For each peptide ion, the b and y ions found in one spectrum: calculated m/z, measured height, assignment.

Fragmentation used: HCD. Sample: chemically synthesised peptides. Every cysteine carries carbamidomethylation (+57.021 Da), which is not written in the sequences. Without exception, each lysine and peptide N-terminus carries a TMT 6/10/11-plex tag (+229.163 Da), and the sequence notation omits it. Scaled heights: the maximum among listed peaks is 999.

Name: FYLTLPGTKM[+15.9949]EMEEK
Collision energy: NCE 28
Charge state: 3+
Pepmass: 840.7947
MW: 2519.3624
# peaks
376.2757 (I=624) = y1
377.2386 (I=749) = b1
505.3183 (I=250) = y2
540.3019 (I=749) = b2
634.3609 (I=125) = y3
653.3860 (I=624) = b3
740.4524 (I=250) = b9(2+)
754.4337 (I=999) = b4
765.4014 (I=375) = y4
827.4332 (I=624) = y10(2+)
867.5178 (I=999) = b5
894.4440 (I=250) = y5
934.4991 (I=125) = y12(2+)
1072.5728 (I=250) = y14(2+)
1073.0542 (I=250) = b14(2+)

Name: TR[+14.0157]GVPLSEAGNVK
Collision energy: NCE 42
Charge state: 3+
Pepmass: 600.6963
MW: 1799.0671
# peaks
251.1710 (I=70) = b2(2+)
279.6817 (I=130) = b3(2+)
329.2159 (I=160) = b4(2+)
331.2179 (I=40) = b1
376.2757 (I=999) = y1
377.7423 (I=270) = b5(2+)
434.2843 (I=250) = b6(2+)
475.3441 (I=300) = y2
477.8003 (I=270) = b7(2+)
501.3347 (I=30) = b2
542.3217 (I=430) = b8(2+)
558.3561 (I=20) = b3
577.8402 (I=120) = b9(2+)
589.3871 (I=130) = y3
606.3509 (I=120) = b10(2+)
646.4086 (I=300) = y4
657.4245 (I=90) = b4
663.3724 (I=70) = b11(2+)
717.4457 (I=160) = y5
846.4882 (I=40) = y6
867.5613 (I=40) = b6
933.5203 (I=70) = y7
954.5934 (I=40) = b7
1046.6044 (I=10) = y8
1083.6360 (I=50) = b8
1143.6571 (I=20) = y9
1211.6946 (I=20) = b10
1325.7374 (I=20) = b11

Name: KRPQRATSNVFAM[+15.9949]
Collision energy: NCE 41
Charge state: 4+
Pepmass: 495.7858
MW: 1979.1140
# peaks
166.0532 (I=559) = y1
237.0903 (I=170) = y2
372.2682 (I=30) = b2(2+)
375.5854 (I=20) = b5(3+)
461.9577 (I=40) = b8(3+)
499.9720 (I=999) = b9(3+)
532.9948 (I=250) = b10(3+)
582.0176 (I=180) = b11(3+)
605.6967 (I=30) = b12(3+)
749.4543 (I=230) = b9(2+)
798.9885 (I=40) = b10(2+)
872.5228 (I=10) = b11(2+)